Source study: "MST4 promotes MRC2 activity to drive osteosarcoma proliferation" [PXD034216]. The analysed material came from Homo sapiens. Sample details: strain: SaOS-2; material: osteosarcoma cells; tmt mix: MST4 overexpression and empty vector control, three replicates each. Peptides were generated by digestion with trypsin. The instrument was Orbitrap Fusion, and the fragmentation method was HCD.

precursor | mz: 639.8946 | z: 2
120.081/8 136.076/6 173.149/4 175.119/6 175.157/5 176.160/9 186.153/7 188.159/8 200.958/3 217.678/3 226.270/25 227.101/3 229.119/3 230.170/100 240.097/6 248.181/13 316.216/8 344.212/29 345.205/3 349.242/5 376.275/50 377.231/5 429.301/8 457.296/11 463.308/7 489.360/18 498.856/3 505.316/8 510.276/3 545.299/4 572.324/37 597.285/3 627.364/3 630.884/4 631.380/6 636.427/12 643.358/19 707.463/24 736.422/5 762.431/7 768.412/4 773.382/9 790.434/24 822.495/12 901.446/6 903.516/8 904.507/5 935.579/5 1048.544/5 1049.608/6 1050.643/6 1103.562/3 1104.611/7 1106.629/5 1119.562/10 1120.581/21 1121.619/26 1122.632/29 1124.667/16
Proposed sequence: [TMT6plex]-NIDAFIK[TMT6plex] - uncertain, 50%; or [TMT6plex]-NLDAFIK[TMT6plex] - uncertain, 50%
Leucine and isoleucine cannot be told apart here.
Peak labels for the leading candidate: [(120.081, "Imm-F"), (229.119, "int. ID"), (230.170, "tag ion"), (316.216, "a1"), (344.212, "b1"), (376.275, "y1"), (429.301, "a2"), (457.296, "b2"), (489.360, "y2"), (572.324, "b3"), (630.884, "prec-H2O^2+"), (631.380, "prec-NH3^2+"), (636.427, "y3"), (643.358, "b4"), (707.463, "y4"), (762.431, "a5"), (790.434, "b5"), (822.495, "y5"), (903.516, "b6"), (935.579, "y6")]